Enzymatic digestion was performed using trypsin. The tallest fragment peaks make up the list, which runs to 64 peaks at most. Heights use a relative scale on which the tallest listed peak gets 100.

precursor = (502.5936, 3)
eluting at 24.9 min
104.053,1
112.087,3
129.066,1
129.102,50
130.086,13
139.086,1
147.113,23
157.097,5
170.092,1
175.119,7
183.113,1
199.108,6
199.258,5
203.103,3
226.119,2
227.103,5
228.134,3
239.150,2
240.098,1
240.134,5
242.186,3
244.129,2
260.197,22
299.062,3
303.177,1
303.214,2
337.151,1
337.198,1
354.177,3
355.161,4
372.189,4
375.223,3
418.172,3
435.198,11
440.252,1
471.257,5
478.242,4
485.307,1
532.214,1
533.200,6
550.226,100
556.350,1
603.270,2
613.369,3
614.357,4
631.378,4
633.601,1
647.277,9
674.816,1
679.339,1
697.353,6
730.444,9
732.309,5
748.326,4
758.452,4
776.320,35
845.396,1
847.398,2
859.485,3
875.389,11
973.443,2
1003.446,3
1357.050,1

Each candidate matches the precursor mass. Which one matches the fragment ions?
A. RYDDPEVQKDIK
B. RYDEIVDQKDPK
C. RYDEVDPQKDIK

Answer: A
Matches (b and y ions) = 12 for A, 2 for B and 7 for C.

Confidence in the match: 99%
Ion assignments: Imm-R-NH3 (112.087); y(1)-H2O (129.102); y(1)-NH3 (130.086); y(1) (147.113); internal-PE-CO (199.108); internal-PE (227.103); internal-VQ (228.134); y(2)-H2O (242.186); internal-KD (244.129); y(2) (260.197); internal-QKD (372.189); y(3) (375.223); b(3)-NH3 (418.172); b(3) (435.198); internal-VQKD (471.257); y(4)-H2O (485.307); b(4)-H2O (532.214); b(4)-NH3 (533.200); b(4) (550.226); y(5)-H2O (613.369); y(5) (631.378); b(5) (647.277); internal-PEVQKD (697.353); y(6) (730.444); a(6) (748.326); b(6) (776.320); a(7) (847.398); y(7) (859.485); b(7) (875.389); b(8) (1003.446)